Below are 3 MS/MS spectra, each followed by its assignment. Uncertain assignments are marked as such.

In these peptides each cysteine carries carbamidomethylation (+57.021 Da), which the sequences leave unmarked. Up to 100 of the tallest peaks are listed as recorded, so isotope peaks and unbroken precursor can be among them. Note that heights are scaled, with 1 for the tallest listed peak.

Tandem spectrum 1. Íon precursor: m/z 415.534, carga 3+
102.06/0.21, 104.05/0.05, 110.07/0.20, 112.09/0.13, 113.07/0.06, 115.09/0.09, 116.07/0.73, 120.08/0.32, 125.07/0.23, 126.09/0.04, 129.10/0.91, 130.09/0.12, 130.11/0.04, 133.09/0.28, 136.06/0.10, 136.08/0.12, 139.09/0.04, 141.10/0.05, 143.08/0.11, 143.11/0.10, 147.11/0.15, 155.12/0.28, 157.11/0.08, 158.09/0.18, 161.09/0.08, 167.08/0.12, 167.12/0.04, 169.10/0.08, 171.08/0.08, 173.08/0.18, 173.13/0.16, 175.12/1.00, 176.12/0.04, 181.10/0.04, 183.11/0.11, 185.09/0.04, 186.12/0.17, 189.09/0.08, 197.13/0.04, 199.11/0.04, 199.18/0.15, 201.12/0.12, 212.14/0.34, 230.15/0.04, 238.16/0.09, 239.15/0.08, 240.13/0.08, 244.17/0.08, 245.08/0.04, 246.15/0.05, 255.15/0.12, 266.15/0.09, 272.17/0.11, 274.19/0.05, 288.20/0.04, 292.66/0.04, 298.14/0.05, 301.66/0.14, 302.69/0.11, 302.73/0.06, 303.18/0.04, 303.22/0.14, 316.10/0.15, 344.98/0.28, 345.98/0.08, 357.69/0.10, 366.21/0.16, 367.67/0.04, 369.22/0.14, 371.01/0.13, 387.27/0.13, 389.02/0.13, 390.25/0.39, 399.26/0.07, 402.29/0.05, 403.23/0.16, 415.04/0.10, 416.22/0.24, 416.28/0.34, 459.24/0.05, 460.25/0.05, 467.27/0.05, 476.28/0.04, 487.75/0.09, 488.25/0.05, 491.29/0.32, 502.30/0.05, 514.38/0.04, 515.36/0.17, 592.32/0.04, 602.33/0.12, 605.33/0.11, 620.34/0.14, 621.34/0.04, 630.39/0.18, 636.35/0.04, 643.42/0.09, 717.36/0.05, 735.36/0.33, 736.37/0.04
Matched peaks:
175.12 → y1
303.22 → y2
390.25 → y3
491.29 → y4
246.15 → y4^2+
620.34 → y5
735.36 → y6
230.15 → b2
157.11 → y1-H2O
158.09 → y1-NH3
602.33 → y5-H2O
301.66 → y5-H2O^2+
717.36 → y6-H2O
459.24 → y8-H3PO4^2+
212.14 → b2-H2O
102.06 → immonium E
112.09 → immonium R-NH3
176.12 → y1 M+1
621.34 → y5 M+1
736.37 → y6 M+1
Proposed sequence: KTS[+79.9663]IDETSKR (fairly confident) / KT[+79.9663]SIDETSKR (doubtful)
Same sequence; the site is what is uncertain.
Calculated monoisotopic mass: 1243.5809 Da
Order not shown by the fragments: K1-T2, S3-I4

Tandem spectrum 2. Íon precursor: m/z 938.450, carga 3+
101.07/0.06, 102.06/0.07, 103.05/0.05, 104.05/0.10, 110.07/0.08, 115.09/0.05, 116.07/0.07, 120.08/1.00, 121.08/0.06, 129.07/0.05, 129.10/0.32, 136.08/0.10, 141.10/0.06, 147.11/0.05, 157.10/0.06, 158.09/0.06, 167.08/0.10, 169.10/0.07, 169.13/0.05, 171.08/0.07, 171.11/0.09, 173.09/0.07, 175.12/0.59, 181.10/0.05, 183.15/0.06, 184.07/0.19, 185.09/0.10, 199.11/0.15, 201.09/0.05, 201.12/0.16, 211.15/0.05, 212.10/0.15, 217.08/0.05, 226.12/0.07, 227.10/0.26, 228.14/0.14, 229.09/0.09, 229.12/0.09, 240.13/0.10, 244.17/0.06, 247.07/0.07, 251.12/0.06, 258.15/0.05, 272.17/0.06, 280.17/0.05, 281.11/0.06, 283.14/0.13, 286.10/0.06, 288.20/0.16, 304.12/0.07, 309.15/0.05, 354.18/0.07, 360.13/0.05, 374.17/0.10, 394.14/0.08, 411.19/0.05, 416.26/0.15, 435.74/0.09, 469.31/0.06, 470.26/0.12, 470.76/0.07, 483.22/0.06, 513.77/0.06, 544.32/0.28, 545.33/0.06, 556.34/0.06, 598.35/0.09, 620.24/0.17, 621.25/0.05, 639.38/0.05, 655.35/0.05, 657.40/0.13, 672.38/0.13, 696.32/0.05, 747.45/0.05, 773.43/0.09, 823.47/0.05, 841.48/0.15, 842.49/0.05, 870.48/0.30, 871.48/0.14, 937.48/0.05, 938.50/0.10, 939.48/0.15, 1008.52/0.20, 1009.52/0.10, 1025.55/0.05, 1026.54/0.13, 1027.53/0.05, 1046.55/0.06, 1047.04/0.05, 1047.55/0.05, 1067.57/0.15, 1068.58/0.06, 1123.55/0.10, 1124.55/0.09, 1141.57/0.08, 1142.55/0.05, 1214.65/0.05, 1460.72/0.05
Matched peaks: -
Proposed sequence: unknown

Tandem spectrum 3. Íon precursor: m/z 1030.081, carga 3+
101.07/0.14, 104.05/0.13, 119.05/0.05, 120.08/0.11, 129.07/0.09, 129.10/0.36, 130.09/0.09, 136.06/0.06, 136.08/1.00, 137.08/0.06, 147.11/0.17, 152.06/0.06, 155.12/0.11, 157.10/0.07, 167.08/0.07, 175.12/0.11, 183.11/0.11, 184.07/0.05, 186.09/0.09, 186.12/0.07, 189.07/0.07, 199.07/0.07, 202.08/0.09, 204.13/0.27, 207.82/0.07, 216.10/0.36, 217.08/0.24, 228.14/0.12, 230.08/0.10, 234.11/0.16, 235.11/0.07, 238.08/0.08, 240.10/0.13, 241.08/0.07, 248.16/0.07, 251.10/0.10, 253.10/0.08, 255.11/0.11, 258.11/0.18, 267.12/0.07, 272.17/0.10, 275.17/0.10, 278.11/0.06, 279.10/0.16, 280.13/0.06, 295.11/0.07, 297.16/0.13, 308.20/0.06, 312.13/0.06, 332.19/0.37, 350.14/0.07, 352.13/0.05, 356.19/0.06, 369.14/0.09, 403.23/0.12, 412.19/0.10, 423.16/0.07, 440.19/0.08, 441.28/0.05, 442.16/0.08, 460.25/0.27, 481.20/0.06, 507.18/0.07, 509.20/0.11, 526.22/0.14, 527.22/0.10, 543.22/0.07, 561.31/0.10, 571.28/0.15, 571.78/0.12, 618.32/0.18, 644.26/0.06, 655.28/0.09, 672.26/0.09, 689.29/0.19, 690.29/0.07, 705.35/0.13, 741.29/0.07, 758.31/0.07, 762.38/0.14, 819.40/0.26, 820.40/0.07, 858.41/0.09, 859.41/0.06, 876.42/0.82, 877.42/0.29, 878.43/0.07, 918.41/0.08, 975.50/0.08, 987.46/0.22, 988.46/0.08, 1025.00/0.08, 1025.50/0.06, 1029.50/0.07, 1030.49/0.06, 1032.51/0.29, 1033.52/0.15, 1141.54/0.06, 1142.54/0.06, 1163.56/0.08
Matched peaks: -
Proposed sequence: no confident match

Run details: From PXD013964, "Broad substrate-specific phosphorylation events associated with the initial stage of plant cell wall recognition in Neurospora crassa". Source organism: Neurospora crassa. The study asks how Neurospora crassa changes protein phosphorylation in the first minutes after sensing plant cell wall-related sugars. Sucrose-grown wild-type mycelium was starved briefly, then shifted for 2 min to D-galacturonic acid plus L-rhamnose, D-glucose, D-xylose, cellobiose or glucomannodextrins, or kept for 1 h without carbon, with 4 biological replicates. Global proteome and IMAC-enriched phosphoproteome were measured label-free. The spectra were recorded on Q Exactive.